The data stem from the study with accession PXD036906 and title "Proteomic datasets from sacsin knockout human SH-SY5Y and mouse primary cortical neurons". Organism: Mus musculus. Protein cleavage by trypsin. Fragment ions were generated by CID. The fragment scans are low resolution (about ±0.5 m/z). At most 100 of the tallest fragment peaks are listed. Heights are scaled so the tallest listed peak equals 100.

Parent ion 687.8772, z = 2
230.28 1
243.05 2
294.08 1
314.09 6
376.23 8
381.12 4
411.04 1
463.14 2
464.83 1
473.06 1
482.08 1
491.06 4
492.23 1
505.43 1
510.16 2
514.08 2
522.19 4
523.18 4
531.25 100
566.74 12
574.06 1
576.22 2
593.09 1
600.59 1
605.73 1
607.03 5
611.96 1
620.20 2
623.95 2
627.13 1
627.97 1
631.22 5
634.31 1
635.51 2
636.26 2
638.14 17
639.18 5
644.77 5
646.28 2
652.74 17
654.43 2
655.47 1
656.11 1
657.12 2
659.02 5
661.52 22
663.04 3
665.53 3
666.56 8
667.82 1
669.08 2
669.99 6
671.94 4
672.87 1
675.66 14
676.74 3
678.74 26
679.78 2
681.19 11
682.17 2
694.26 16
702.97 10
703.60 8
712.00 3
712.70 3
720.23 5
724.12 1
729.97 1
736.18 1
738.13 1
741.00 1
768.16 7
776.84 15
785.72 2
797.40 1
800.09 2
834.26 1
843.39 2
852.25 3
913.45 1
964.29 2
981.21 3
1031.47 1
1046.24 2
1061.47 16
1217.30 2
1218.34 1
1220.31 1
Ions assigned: b2 243.05 | b3 314.09 | y1 376.23 | y2 523.18 | y8^2 531.25 | y9^2 566.74 | b6 607.03 | y10^2 631.22 | p-18^2 678.74 | y4 681.19 | y4 iso1 682.17 | b7 694.26 | b9 852.25 | b10-18 981.21 | y8 1061.47
Peptide call: [Acetyl]-AEAPPVSGTFK[TMT6plex] (prob. 0.99)
Modifications: acetylation on the N-terminus and a TMT 6/10/11-plex tag on K11; Formula: C60[13C]4H100N13[15N]O19; Calculated mass: 1373.7394 Da; Error: +0.3 ppm; Explained intensity: 47%; Cleavages seen: 7 of 10; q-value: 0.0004; From protein: Transcriptional repressor NF-X1 (Nfx1, B1AY10); Residues: 2-12; Taxon: Mus musculus; Neutral mass: 1373.740 Da